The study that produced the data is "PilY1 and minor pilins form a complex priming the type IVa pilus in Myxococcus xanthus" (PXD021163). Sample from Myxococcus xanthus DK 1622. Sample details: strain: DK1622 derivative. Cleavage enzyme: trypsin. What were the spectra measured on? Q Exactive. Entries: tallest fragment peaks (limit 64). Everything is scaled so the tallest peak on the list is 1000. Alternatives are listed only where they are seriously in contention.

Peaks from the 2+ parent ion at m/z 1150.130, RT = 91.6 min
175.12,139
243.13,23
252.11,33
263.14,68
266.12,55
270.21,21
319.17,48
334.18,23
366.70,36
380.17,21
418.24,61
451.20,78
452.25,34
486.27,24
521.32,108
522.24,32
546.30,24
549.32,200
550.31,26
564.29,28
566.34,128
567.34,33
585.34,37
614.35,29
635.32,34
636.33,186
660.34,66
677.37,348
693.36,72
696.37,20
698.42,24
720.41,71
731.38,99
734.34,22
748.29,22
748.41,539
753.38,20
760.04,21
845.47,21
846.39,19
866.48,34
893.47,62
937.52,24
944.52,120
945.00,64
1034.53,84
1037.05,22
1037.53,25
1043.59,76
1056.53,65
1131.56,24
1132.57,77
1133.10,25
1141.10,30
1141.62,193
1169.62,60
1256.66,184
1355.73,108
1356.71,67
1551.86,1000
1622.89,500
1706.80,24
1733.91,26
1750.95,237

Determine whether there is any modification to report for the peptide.
No, there is none to report.

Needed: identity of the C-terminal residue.
The residue is arginine (R).

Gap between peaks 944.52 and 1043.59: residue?
The observed gap, 99.07, agrees with the residue mass of valine (V), 99.07.

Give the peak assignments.
- 175.12: y1+
- 252.11: int. NH
- 266.12: int. HQ
- 319.17: y3+
- 380.17: int. NHQ
- 418.24: y4+
- 451.20: int. ANHQ
- 521.32: a5+
- 546.30: y5+
- 549.32: b5+
- 660.34: b6-NH3+
- 677.37: b6+
- 693.36: y6+
- 731.38: b7-NH3+
- 748.41: b7+
- 845.47: b8+
- 893.47: y8+
- 944.52: b9+
- 1037.05: y19++
- 1043.59: b10+
- 1056.53: y9+
- 1141.62: parent-NH3++
- 1169.62: y10+
- 1256.66: y11+
- 1355.73: y12+
- 1551.86: y14+
- 1622.89: y15+
- 1733.91: y16-NH3+
- 1750.95: y16+

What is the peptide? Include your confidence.
LLANHQAPVVSLYTVFQVGSR [99%]

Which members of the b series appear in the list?
b5, b6, b7, b8, b9 and b10.

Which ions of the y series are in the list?
y1, y3, y4, y5, y6, y8, y9, y10, y11, y12, y14, y15, y16 and y19.

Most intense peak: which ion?
m/z 1551.86 corresponds to y14+, i.e. the last 14 residues (PVVSLYTVFQVGSR), charge 1+.